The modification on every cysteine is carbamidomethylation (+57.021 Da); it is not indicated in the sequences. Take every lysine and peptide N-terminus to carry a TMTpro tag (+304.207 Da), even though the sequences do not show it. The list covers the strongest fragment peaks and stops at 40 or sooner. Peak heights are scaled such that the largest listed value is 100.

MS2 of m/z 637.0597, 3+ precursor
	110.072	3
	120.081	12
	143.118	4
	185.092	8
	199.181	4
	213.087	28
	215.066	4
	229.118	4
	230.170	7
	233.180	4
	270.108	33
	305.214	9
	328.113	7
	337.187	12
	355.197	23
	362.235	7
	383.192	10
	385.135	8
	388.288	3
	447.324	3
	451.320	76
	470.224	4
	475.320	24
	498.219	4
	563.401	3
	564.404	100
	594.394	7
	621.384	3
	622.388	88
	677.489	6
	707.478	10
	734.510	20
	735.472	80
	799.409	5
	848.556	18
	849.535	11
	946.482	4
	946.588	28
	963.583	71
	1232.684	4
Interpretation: GLFIIDPN[Deamidated]GIIK (99%)
Formula: C78[13C]14H151N15[15N]4O23
Theoretical neutral mass: 1908.1581 Da
Precursor mass error: -0.5 ppm
Share of listed intensity explained: 89%
Bonds covered: 11 of 11
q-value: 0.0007
Protein match: Thioredoxin-dependent peroxide reductase, mitochondrial (PRDX3, A0A9F2QC88)
Location: 187-198
Protein's organism: Python bivittatus
Residues the ladder does not order: none
Peaks accounted for: 564.404: y2; 622.388: b3; 735.472: b4; 451.320: y1; 963.583: b6; 270.108: internal PN[Deamidated]G; 946.588: y6; 213.087: internal DP; 475.320: b2; 734.510: y4; 848.556: b5; 120.081: imm F; 849.535: y5; 383.192: internal PN[Deamidated]GI; 707.478: a4; 305.214: cleaved tag; 185.092: internal DP-CO; 385.135: internal DPN[Deamidated]G; 328.113: internal DPN[Deamidated]; 362.235: b1; 594.394: a3; 677.489: y3; 1232.684: b9; 229.118: internal ID; 447.324: a2

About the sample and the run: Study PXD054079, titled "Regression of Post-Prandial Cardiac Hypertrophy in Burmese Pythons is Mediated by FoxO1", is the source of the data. The specimen is from Python bivittatus. Sample conditions: material: heart ventricle tissue; mixed: pooled feeding timepoints (TMT multiplex). The proteins underwent trypsin digestion. Note that the instrument was Q Exactive HF-X. Fragment m/z values are singly charged equivalents where a charge could be assigned, and as recorded otherwise.